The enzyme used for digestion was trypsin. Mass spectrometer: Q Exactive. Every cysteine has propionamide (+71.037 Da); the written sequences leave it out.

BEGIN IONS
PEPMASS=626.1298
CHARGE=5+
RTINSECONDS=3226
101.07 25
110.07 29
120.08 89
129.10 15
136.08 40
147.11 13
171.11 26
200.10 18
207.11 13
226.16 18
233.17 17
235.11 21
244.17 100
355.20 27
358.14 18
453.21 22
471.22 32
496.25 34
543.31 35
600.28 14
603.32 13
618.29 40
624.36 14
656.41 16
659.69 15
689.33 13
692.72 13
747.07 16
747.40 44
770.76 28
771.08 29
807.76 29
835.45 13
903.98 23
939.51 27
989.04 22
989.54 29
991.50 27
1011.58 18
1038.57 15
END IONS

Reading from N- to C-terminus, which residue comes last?
The residue is lysine (K).

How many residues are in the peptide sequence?
30 residues in total.

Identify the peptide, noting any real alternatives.
1) LGAGGDFAQAYVVAHEVGHHVQNLLGIEPK [0.99]

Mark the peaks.
- y1 +K, 147.11
- y2 +P, 244.17
- y5 +GIE, 543.31
- y9, 1011.58
- y11^2 +HV, 624.36
- y15^2, 835.45
- y16^2 +H, 903.98
- y17^2 +A, 939.51
- y18^2 +V, 989.04
- y18^3, 659.69
- y19^2 +V, 1038.57
- y19^3, 692.72
- y20^3 +Y, 747.07
- y21^3 +A, 770.76
- b2 +LG, 171.11
- b6, 471.22
- b7 +F, 618.29
- b8 +A, 689.33
- y1-H2O, 129.10
- y2-H2O, 226.16
- y3-H2O, 355.20
- b6-H2O, 453.21
- b7-H2O, 600.28
- int(AQ), 200.10
- int(AY-CO), 207.11
- int(AY), 235.11
- Q immonium, 101.07
- H immonium, 110.07
- F immonium, 120.08
- Y immonium, 136.08
- y18^2 iso1, 989.54

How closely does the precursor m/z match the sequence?
Expected m/z 626.1282; deviation +2.5 ppm.

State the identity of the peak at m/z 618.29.
Ion b7 is the peak at m/z 618.29: the first 7 residues (LGAGGDF), charge 1+.

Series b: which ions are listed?
b2, b6, b7 and b8.

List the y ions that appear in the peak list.
y1, y2, y5, y9, y11, y15, y16, y17, y18, y19, y20 and y21.